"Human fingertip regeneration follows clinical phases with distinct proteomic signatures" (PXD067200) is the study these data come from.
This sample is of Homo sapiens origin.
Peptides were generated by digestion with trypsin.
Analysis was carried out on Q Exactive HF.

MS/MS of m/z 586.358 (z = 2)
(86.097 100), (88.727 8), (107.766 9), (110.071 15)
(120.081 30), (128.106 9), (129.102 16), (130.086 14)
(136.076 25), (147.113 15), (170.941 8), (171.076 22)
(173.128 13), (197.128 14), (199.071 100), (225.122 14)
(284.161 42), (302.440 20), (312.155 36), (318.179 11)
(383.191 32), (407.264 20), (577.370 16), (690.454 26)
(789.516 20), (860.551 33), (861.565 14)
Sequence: [Delta:H(2)C(2)]-DGLAVLGIFLK, 0.85; another sequence or form, 0.15
Calculated mass: 1170.7012 Da | Intensity explained: 78% | Precursor neutral mass: 1170.701 Da | Order taken from the database: D1-G2, G7-I8, F9-L10
Peak identities: y1 147.113; y3 407.264; y5 577.370; y6 690.454; y7 789.516; y8 860.551; b2 199.071; b3 312.155; b4 383.191; y1-H2O 129.102; y1-NH3 130.086; a2 171.076; a3 284.161; internal-GIF 318.179; immonium L/I 86.097; immonium F 120.081